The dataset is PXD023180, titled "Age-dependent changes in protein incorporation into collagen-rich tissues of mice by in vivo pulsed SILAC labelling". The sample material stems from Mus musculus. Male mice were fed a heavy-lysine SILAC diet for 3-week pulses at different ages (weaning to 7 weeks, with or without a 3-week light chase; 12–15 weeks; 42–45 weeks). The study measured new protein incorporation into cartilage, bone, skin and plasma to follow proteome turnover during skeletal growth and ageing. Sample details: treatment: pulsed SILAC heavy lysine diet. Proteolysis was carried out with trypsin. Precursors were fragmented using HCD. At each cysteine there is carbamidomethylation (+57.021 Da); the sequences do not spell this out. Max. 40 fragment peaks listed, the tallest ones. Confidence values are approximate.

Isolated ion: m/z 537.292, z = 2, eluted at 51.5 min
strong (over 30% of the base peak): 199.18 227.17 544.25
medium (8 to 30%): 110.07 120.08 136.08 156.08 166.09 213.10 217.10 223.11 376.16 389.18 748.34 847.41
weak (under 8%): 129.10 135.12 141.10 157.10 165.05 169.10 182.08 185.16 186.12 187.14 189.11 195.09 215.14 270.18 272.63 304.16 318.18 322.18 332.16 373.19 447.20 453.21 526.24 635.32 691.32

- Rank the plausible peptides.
    LIVGFPAYGH - 0.99

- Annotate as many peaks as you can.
  - 110.07: Imm-H
- 120.08: Imm-F
- 129.10: VG-28 internal
- 136.08: Imm-Y
- 141.10: PA-28 internal
- 156.08: y1
- 157.10: VG internal
- 169.10: PA internal
- 195.09: y2-18
- 199.18: a2
- 213.10: y2
- 227.17: b2
- 270.18: IVG internal
- 272.63: y5^2
- 304.16: VGF internal
- 332.16: PAY internal
- 373.19: GFPA internal
- 376.16: y3
- 389.18: PAYG internal
- 447.20: y4
- 544.25: y5
- 691.32: y6
- 748.34: y7
- 847.41: y8

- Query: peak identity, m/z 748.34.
  m/z 748.34 = y7; the last 7 residues (GFPAYGH), charge 1+.

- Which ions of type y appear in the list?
  y1, y2, y3, y4, y5, y6, y7 and y8.

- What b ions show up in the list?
  b2.

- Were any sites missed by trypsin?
  None present.